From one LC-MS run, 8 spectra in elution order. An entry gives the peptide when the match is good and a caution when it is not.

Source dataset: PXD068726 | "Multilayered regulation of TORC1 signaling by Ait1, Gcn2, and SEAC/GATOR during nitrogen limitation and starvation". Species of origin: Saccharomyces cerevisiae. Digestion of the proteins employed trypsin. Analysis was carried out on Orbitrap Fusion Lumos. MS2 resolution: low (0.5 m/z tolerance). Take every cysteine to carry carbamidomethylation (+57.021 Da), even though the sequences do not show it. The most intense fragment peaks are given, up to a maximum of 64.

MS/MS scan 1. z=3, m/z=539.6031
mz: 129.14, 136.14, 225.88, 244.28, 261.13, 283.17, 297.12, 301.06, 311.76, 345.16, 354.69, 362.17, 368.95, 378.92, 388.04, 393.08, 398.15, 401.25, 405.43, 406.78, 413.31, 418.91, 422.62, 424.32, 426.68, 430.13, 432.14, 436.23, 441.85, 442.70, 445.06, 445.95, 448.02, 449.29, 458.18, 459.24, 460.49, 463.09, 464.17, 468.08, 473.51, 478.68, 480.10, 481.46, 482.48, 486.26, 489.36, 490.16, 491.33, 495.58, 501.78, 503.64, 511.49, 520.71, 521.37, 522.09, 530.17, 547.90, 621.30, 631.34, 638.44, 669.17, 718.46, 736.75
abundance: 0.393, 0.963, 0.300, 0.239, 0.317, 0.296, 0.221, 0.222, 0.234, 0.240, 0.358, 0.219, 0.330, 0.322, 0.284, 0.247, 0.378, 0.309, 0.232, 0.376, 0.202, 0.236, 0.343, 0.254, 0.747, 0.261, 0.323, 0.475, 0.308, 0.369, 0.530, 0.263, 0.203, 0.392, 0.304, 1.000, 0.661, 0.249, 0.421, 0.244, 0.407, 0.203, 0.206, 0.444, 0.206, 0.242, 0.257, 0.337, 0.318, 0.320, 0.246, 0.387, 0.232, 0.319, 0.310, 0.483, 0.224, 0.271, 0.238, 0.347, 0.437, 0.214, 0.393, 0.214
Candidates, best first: {"RKLS(+79.97)GNYSTAPTNK": "98%"}
Theoretical neutral mass: 1615.7719 Da
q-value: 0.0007
Protein's organism: Saccharomyces cerevisiae
Order taken from the database: R1-L3, N13-K14
Ions assigned: 129.14 (a1 or y1-18), 136.14 (immonium Y), 261.13 (y2), 283.17 (b4^2), 311.76 (b5^2), 345.16 (y3-17), 362.17 (y3), 368.95 (b6^2), 398.15 (b3), 401.25 (b7-98^2), 459.24 (y4), 530.17 (y5), 631.34 (y6), 718.46 (y7)

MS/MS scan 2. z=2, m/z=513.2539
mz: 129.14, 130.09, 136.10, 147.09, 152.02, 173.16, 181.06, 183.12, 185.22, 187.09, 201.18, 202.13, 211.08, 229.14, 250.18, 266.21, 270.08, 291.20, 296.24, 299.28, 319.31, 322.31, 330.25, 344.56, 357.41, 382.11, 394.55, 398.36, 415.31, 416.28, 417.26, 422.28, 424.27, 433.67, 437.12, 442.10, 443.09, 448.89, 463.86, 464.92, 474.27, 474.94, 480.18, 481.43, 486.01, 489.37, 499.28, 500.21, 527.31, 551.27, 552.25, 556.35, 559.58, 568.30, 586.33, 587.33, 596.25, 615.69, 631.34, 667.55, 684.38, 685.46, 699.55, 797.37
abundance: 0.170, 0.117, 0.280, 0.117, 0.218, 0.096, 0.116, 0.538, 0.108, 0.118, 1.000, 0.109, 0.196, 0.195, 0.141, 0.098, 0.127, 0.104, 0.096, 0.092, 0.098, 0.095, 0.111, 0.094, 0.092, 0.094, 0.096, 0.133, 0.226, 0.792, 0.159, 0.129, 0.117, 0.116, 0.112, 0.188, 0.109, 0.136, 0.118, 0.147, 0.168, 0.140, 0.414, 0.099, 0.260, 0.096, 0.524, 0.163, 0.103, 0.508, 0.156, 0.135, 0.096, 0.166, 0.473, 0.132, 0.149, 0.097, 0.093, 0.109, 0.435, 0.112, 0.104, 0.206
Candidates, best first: {"EVIST(+79.97)PTAK": "98%"}
Theoretical neutral mass: 1024.4842 Da
Protein's organism: Saccharomyces cerevisiae
Order taken from the database: T7-A8
Ions assigned: 129.14 (y1-18), 147.09 (y1), 201.18 (a2), 211.08 (b2-18), 229.14 (b2), 299.28 (y5^2), 319.31 (y3), 416.28 (y4), 417.26 (y4+i), 448.89 (y8^2), 499.28 (y5-98), 500.21 (y5-98+i), 586.33 (y6-98), 587.33 (y6-98+i), 684.38 (y6), 685.46 (y6+i), 699.55 (y7-98), 797.37 (y7)

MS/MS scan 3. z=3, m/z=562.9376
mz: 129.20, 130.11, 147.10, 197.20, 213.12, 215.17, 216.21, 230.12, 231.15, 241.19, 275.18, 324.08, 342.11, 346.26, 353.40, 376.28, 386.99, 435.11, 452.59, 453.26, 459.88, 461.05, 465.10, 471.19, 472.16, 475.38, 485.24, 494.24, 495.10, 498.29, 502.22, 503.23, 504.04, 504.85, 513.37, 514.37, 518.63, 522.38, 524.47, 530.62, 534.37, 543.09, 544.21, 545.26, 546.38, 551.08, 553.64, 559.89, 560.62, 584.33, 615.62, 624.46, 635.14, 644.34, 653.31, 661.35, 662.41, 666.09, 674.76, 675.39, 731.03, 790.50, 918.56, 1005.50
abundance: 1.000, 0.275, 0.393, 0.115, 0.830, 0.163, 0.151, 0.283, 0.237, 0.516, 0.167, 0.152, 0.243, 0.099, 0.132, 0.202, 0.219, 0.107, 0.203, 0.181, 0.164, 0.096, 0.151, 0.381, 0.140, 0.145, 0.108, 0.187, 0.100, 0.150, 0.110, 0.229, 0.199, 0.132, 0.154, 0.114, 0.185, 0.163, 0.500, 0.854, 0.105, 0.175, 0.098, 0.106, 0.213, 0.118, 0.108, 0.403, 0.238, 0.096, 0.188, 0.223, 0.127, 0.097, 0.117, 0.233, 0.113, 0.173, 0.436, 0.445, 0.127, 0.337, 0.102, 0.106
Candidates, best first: {"(+42.01)-S(+79.97)ETELSKEDAVTKK": "95%"}
Theoretical neutral mass: 1685.7761 Da
Protein's organism: Saccharomyces cerevisiae
Order taken from the database: S1-E2
Ions assigned: 129.20 (y1-18), 147.10 (y1), 241.19 (b2-98), 275.18 (y2), 342.11 (b3-98), 376.28 (y3), 459.88 (y8^2), 471.19 (b4-98), 472.16 (b4-98+i), 475.38 (y4), 503.23 (y9^2), 522.38 (b9-98^2), 530.62 (p-98^3), 546.38 (y5), 559.89 (y10^2), 584.33 (b5-98), 624.46 (y11^2), 644.34 (y6-17), 661.35 (y6), 662.41 (y6+i), 674.76 (y12^2), 790.50 (y7), 918.56 (y8), 1005.50 (y9)

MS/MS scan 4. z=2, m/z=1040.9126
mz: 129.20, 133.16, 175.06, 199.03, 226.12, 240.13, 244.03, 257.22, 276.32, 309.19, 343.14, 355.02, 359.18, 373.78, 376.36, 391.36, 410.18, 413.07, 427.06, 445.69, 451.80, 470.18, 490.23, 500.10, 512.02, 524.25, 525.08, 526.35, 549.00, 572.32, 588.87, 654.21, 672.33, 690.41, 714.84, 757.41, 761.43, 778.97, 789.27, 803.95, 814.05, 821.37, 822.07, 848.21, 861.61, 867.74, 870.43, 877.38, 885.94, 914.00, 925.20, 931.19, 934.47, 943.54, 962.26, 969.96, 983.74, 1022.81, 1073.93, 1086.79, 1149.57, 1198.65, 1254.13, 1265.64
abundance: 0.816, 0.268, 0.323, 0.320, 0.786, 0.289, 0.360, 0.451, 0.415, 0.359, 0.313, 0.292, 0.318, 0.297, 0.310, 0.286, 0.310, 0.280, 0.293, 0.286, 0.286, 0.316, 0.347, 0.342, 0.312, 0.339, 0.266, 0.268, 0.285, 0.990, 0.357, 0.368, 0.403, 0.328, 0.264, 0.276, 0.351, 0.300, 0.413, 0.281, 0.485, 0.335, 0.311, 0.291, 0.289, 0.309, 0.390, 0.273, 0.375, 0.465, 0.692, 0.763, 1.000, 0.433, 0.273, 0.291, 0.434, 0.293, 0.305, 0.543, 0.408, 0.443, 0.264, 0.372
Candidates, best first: {"DQDQS(+79.97)SPKVEVTS(+79.97)EDEK": "35%", "DQDQSS(+79.97)PKVEVTS(+79.97)EDEK": "25%", "DQDQS(+79.97)S(+79.97)PKVEVTSEDEK": "15%", "DQDQS(+79.97)SPKVEVT(+79.97)SEDEK": "15%"}
Localization is not certain.
Protein's organism: Saccharomyces cerevisiae
Ions assigned, assuming the first: 129.20 (y1-18), 226.12 (b2-18), 244.03 (b2), 276.32 (y2), 359.18 (b3), 391.36 (y3), 470.18 (b4-17), 549.00 (b10-98^2), 654.21 (b5), 690.41 (y6-98), 983.74 (y16^2)

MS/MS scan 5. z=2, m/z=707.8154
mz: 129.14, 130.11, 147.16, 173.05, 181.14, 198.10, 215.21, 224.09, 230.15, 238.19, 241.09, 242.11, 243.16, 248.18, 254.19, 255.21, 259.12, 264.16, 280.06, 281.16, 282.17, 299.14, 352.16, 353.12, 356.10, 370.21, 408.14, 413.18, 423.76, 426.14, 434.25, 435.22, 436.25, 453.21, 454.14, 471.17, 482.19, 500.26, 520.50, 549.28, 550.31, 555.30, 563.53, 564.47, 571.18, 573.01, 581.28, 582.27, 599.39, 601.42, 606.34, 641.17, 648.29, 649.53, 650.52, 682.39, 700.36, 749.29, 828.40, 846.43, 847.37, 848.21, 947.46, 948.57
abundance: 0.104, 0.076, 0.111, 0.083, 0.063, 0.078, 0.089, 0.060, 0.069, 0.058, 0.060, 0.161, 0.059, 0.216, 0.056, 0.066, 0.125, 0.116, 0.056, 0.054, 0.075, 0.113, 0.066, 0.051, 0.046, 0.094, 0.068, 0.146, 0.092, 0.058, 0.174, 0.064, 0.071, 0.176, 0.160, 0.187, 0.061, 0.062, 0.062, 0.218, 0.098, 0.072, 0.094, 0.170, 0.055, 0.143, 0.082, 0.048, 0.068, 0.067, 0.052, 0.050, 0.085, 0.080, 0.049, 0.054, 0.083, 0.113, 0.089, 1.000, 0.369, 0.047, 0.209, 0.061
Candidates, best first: {"DGS(+79.97)QTPTVDSVTK": "98%"}
Theoretical neutral mass: 1413.6025 Da
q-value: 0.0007
Protein's organism: Saccharomyces cerevisiae
Order taken from the database: D1-G2, S3-Q4, P6-V8, S10-V11
Ions assigned: 129.14 (y1-18), 147.16 (y1), 173.05 (b2), 230.15 (y2-18), 242.11 (b3-98), 248.18 (y2), 370.21 (b4-98), 423.76 (y8^2), 434.25 (y4), 435.22 (y4+i), 471.17 (b5-98), 549.28 (y5), 550.31 (y5+i), 573.01 (y11-98^2), 601.42 (y12-98^2), 648.29 (y6 or b6-18), 749.29 (y7 or b7-18), 828.40 (y8-18), 846.43 (y8), 847.37 (y8+i), 947.46 (y9), 948.57 (y9+i)

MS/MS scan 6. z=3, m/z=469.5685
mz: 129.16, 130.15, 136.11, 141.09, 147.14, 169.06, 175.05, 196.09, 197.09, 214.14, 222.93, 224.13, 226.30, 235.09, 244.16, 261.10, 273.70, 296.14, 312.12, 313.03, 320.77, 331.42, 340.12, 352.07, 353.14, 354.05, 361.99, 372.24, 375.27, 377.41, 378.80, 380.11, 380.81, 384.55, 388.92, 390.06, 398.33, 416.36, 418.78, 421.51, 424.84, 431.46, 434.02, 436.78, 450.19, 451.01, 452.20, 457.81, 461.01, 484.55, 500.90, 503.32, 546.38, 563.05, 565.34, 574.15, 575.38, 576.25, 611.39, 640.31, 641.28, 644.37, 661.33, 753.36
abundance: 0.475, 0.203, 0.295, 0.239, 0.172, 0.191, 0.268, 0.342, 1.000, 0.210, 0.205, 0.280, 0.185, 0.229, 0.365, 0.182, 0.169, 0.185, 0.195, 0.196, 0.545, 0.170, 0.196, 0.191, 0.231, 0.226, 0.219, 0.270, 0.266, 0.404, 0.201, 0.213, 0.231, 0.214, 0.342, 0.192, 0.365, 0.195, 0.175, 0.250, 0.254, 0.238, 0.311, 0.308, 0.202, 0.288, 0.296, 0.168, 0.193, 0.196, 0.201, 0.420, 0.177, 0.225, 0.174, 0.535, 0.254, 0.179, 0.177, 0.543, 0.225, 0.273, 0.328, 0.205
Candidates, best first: {"ANS(+79.97)STLIHQLSR": "70%", "ANSS(+79.97)TLIHQLSR": "25%"}
Localization is not certain.
Protein's organism: Saccharomyces cerevisiae
Ions assigned, assuming the first: 169.06 (b2-17), 175.05 (y1), 320.77 (y5^2), 353.14 (b3), 375.27 (y3), 377.41 (y6^2), 434.02 (y7^2), 436.78 (p-98^3), 484.55 (y8^2), 503.32 (y4), 611.39 (y10^2), 640.31 (y5), 641.28 (y5+i), 753.36 (y6)

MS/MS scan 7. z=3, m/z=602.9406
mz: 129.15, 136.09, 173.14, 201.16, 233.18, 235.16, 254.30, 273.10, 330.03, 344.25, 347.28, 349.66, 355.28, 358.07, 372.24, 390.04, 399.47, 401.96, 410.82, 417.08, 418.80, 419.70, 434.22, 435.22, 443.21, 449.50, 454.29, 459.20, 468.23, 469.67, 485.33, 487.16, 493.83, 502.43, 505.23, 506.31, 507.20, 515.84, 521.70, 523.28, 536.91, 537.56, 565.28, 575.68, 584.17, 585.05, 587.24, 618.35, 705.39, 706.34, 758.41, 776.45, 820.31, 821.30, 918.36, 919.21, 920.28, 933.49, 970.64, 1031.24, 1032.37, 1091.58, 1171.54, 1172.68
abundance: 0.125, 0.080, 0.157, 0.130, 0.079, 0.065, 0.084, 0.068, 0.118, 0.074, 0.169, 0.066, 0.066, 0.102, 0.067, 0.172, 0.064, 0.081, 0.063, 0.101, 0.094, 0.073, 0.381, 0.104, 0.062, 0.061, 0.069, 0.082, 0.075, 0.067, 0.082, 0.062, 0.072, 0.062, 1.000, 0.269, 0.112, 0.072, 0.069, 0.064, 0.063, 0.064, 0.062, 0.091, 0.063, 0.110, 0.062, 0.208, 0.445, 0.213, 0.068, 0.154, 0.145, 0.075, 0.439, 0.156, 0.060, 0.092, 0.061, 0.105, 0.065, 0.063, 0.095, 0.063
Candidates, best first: {"KNDTYT(+79.97)DLASIASGRD": "55%", "KNDT(+79.97)YTDLASIASGRD": "40%"}
Localization is not certain.
Protein's organism: Saccharomyces cerevisiae
Ions assigned, assuming the first: 136.09 (immonium Y), 273.10 (y2-17), 347.28 (y3), 358.07 (b3), 410.82 (b7-98^2), 434.22 (y4), 435.22 (y4+i), 459.20 (b4), 487.16 (y5-18), 493.83 (y10-18^2), 505.23 (y5), 506.31 (y5+i), 618.35 (y6), 705.39 (y7), 706.34 (y7+i), 758.41 (y8-18), 776.45 (y8), 820.31 (b7-98), 821.30 (b7-98+i), 918.36 (b7), 919.21 (b7+i), 933.49 (b8-98), 1091.58 (b10-98), 1171.54 (b10-18), 1172.68 (b10-18+i)

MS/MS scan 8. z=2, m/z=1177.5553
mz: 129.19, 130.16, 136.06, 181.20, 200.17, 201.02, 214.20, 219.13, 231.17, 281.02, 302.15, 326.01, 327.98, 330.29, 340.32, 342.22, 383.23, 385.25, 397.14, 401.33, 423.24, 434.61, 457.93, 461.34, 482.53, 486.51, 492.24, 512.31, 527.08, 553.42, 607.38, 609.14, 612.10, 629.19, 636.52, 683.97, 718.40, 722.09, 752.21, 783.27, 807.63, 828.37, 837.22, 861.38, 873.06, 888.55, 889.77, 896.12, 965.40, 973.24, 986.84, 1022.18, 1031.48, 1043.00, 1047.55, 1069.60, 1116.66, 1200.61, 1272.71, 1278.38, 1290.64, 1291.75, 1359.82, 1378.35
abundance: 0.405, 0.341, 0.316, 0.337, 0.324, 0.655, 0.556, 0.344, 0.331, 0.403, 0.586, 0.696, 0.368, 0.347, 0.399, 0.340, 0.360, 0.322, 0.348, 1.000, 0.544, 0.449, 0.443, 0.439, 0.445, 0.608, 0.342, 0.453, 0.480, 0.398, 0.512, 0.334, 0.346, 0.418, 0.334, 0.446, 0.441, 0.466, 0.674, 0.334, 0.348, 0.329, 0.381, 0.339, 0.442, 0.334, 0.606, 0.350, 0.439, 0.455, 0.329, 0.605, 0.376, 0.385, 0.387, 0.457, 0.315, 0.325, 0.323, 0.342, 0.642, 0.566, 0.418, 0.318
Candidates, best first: {"VNLSENT(+79.97)PEPDLPALEASYSK": "50%", "VNLS(+79.97)ENTPEPDLPALEASYSK": "35%"}
Localization is not certain.
Protein's organism: Saccharomyces cerevisiae
Ions assigned, assuming the first: 129.19 (y1-18), 136.06 (immonium Y), 214.20 (b2), 397.14 (y3), 965.40 (y9), 1290.64 (y12), 1291.75 (y12+i)